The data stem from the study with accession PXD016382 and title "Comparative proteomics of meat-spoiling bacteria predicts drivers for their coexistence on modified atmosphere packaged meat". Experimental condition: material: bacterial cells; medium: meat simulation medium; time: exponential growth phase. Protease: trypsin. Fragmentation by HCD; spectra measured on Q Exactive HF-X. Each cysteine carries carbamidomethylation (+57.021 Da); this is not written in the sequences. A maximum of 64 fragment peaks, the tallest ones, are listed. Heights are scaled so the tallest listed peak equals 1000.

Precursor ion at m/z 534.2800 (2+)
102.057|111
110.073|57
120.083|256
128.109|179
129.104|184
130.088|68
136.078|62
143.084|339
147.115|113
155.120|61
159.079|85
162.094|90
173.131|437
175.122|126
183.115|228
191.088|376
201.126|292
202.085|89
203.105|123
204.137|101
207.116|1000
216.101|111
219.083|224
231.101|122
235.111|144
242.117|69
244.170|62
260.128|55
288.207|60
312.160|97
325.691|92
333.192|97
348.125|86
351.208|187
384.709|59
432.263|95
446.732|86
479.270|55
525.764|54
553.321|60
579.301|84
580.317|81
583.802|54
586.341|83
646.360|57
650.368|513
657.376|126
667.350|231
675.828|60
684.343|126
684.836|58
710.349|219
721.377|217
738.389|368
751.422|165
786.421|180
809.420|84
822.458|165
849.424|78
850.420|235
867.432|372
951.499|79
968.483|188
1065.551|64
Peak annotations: 147.115 is y1; 204.137 is y2; 351.208 is y3; 479.270 is y4; 580.317 is y5; 667.350 is y6; 738.389 is y7; 867.432 is y8; 968.483 is y9; 201.126 is b2; 129.104 is y1-H2O; 130.088 is y1-NH3; 849.424 is y8-H2O; 183.115 is b2-H2O; 312.160 is b3-H2O; 173.131 is a2; 525.764 is prec-NH3++; 242.117 is int. AST-H2O; 260.128 is int. AST; 102.057 is imm(E); 120.083 is imm(F)
Leading candidate: VTEASTQFGK
Confidence in the match: 99%
Modified residues: none
Precursor error: +14.9 ppm
Intensity explained: 36%
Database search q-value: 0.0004
Measured neutral mass: 1066.545 Da
Further peaks fit a co-eluting peptide: SFSNTNEATPYSKR, charge 3, m/z 534.60; its peaks: 175.122 is y1; 235.111 is b2; 553.321 is y4; 650.368 is y5; 751.422 is y6; 822.458 is y7; 951.499 is y8; 1065.551 is y9